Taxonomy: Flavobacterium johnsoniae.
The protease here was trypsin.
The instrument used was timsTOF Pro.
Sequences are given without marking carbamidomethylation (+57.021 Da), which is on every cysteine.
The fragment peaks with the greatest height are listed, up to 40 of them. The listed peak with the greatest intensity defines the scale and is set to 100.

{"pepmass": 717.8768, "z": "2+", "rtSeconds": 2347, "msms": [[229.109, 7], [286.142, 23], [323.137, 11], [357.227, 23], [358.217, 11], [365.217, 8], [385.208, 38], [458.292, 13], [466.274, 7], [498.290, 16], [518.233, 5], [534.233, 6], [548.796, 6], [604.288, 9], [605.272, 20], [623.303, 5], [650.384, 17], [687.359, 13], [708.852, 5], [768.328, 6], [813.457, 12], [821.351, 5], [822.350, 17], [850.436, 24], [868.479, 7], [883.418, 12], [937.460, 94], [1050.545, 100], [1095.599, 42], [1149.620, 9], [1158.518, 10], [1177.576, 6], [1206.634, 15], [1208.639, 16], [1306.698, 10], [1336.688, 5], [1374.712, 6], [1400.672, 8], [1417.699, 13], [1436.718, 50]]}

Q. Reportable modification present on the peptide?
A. No, none to report.

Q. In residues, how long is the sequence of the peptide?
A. Residue count: 13.

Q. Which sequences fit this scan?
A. DIGVISYNDTPLK
Reliability: 0.99

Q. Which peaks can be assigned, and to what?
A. 458.292 -> y4, 687.359 -> y6, 850.436 -> y7, 937.460 -> y8, 1050.545 -> y9, 1149.620 -> y10, 1206.634 -> y11, 286.142 -> b3, 385.208 -> b4, 498.290 -> b5, 1158.518 -> b11-17

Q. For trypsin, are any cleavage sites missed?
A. No site was missed.

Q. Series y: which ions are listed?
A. y4, y6, y7, y8, y9, y10 and y11.